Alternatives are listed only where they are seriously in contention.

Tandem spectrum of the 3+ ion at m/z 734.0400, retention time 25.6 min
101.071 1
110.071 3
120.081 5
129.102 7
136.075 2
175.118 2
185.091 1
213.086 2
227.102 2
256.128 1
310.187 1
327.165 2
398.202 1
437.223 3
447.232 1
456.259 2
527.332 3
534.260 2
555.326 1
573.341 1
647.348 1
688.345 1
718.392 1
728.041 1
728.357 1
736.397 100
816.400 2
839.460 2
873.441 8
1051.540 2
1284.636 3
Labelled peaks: y1 = 175.118 | y5 = 447.232 | y6 = 534.260 | y7 = 647.348 | y9 = 873.441 | y9++ = 437.223 | b9 = 839.460 | b11 = 1051.540 | a2 = 129.102 | Q immonium = 101.071 | F immonium = 120.081
Hits:
- VGVKPVGSDPDFQPELSGAGSR via the M+1 peak (confidence 90%)
Molecular formula: C95H151N27O33; Monoisotopic mass: 2198.0968 Da; Share of listed intensity explained: 21%; Source protein: Thioredoxin-like protein 1 (TXNL1, O43396); Residues: 2-23; Organism: Homo sapiens; Observed mass: 2199.098 Da (M+1 peak)

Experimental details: Biological source: Homo sapiens. Proteins were proteolysed with trypsin. Precursors were fragmented using HCD.